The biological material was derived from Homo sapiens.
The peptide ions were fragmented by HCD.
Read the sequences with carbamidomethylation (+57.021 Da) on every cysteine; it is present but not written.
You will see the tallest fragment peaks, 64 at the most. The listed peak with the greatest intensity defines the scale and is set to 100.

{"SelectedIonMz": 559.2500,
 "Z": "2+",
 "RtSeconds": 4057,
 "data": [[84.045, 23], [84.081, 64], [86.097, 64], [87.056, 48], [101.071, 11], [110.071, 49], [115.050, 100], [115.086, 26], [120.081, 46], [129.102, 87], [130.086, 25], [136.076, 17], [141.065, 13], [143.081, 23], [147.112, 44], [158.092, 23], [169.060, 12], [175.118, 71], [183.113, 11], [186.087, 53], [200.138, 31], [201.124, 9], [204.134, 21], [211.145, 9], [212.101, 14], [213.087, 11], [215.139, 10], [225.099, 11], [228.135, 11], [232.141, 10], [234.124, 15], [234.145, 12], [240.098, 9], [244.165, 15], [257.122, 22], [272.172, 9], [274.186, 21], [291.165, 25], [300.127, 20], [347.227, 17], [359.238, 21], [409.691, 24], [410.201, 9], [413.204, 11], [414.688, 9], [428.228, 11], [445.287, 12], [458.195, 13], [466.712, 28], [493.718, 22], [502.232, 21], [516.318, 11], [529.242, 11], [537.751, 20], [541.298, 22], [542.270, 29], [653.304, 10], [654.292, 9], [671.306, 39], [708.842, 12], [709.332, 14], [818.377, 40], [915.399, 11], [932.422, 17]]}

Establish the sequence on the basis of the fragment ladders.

With m/z 559.2500 and charge 2+, the precursor has a neutral mass of 1116.485 Da.

y series, read from the C-terminus, starting from water plus a proton (19.018):
y1 147.112: +128.094 = K
y2 204.134: +57.022 = G
y3 291.165: +87.031 = S
y4 428.228: +137.063 = H
y5 542.270: +114.042 = N
y6 671.306: +129.036 = E
y7 818.377: +147.071 = F
y8 932.422: +114.045 = N
What remains between the final y ion and the whole peptide (MH+)? 185.07 = a gap that fits A + N, or G + Q (order open)

The b series goes from the N-terminus, and its starting value is a proton (1.007):
b ion 115.050: +114.043 = a gap consistent with N, or G + G
b ion 186.087: +71.037 = A
b ion 300.127: +114.040 = N

Combined: [gap 114.043]ANFENHSGK. These steps give only the mass of each gap.

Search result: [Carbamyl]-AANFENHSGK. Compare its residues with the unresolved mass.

114.043: [Carbamyl]-A, 114.043 by calculation
The whole peptide comes to 1116.495 Da, against 1116.485 measured.

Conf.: 90%
Labelled peaks:
84.045	imm. E-H2O
84.081	imm. K-NH3
87.056	a(1)+
110.071	imm. H
115.050	b(1)+
120.081	imm. F
129.102	y(1)-H2O+
130.086	y(1)-NH3+
147.112	y(1)+
158.092	a(2)+
186.087	b(2)+
204.134	y(2)+
225.099	int(HS)
291.165	y(3)+
300.127	b(3)+
409.691	y(7)++
428.228	y(4)+
458.195	y(8)-NH3++
466.712	y(8)++
493.718	y(9)-NH3++
502.232	y(9)++
542.270	y(5)+
653.304	y(6)-H2O+
671.306	y(6)+
818.377	y(7)+
915.399	y(8)-NH3+
932.422	y(8)+